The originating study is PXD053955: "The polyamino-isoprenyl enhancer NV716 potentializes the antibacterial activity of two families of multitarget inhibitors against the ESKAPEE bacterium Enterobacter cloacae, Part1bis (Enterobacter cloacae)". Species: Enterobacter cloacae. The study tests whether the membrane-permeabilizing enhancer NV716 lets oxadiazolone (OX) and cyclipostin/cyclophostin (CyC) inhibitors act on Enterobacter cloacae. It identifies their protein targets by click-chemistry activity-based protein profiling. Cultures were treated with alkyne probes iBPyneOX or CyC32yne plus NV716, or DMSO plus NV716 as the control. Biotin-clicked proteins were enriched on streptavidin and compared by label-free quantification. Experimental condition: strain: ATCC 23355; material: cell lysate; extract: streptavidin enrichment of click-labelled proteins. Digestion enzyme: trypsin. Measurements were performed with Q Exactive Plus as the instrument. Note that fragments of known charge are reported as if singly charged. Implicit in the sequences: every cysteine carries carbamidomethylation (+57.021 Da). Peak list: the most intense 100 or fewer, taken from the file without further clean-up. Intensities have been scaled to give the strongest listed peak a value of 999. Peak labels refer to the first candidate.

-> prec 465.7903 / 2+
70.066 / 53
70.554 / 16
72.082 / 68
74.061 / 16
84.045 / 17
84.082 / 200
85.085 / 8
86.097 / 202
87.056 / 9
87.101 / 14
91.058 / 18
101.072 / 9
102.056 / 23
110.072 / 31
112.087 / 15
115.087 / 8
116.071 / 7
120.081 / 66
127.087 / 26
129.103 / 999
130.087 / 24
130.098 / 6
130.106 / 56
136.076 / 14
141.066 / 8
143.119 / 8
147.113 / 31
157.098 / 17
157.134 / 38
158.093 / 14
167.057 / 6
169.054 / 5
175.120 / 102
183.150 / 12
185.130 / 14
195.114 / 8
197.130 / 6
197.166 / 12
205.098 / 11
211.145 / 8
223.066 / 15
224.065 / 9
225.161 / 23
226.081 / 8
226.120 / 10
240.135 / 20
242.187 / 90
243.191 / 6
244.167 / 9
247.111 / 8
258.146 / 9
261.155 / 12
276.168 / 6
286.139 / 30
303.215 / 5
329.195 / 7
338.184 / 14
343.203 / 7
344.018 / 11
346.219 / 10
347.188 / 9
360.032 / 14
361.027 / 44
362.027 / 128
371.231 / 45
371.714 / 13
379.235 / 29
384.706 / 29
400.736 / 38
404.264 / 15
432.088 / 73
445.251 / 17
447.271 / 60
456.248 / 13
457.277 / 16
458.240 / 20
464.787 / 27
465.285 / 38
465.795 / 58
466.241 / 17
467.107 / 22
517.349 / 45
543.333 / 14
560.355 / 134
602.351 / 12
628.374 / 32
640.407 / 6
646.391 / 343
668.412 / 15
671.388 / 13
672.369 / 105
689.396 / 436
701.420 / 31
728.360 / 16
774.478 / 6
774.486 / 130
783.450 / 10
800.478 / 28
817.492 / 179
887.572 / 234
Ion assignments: [(74.061, "Imm-T"), (84.045, "Imm-E-H2O"), (84.082, "Imm-K-NH3"), (85.085, "Imm-K-NH3 isotope"), (86.097, "Imm-L/I"), (87.101, "Imm-L/I isotope"), (102.056, "Imm-E"), (112.087, "Imm-R-NH3"), (158.093, "y1-NH3+"), (175.120, "y1+"), (225.161, "b2-NH3+"), (242.187, "b2+"), (243.191, "b2+ isotope"), (329.195, "y2-NH3+"), (346.219, "y2+"), (371.231, "b3+"), (400.736, "y6-NH3++"), (447.271, "y3+"), (457.277, "parent-NH3++"), (465.795, "parent++"), (543.333, "y4-NH3+"), (560.355, "y4+"), (671.388, "y5-H2O+"), (672.369, "y5-NH3+"), (689.396, "y5+"), (817.492, "y6+")]
ID: LKELTK(carb)R - 85%
Formula: C40H75N13O12
Calculated mass: 929.5658 Da
Share of listed intensity explained: 37%
Backbone bonds with an ion: 6 of 6
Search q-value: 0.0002
Residues whose order the peaks leave open: none